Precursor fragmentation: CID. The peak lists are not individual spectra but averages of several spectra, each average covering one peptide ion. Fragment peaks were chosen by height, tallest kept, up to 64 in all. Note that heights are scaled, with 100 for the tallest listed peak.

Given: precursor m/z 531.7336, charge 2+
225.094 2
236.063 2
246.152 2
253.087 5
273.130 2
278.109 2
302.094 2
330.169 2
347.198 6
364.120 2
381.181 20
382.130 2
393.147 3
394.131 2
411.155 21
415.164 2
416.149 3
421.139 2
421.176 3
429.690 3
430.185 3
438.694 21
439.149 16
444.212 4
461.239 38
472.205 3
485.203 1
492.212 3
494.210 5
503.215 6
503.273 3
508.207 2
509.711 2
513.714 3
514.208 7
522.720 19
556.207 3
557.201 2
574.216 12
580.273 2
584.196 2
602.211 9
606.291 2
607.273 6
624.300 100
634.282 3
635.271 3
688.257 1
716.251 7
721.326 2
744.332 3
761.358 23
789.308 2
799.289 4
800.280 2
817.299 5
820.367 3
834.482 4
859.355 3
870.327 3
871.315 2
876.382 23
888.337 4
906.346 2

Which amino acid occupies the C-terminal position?
Arginine, symbol R.

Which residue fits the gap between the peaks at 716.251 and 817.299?
gap=101.048; residue=threonine (T); residue mass=101.048

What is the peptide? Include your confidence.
{"GEDHYNTAR": "99%"}

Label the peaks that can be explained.
- y5, 624.300
- y4, 461.239
- y6, 761.358
- y7, 876.382
- y7++, 438.694
- a4, 411.155
- y6++, 381.181
- precursor-H2O++, 522.720
- b4, 439.149
- a5, 574.216
- b5, 602.211
- b6, 716.251
- y8++, 503.215
- y3, 347.198
- y5-NH3, 607.273
- int. DH, 253.087
- y8-H2O++, 494.210
- b7, 817.299
- b8, 888.337
- b7-H2O, 799.289
- y4-NH3, 444.212
- y7-H2O++, 429.690
- int. DHY, 416.149
- y7-NH3++, 430.185
- y7-NH3, 859.355
- y6-NH3, 744.332
- b8-H2O, 870.327
- b3, 302.094
- int. EDH-H2O, 364.120
- y2, 246.152
- int. EDH, 382.130
- b5-H2O, 584.196
- y5-H2O, 606.291
- b7-H2O iso1, 800.280
- int. DH-CO, 225.094
- b4-H2O, 421.139
- y3-NH3, 330.169
- a7, 789.308
- b8-NH3, 871.315
- int. YN, 278.109
- int. HYN, 415.164
- a6, 688.257

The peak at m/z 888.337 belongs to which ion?
m/z 888.337 represents b8, namely the first 8 residues (GEDHYNTA), charge 1+.

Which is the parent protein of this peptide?
ATP synthase subunit beta, mitochondrial (ATPB, P19023), residues 438 to 446.

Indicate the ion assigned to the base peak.
At m/z 624.300 the ion is y5, which denotes the last 5 residues (YNTAR), charge 1+.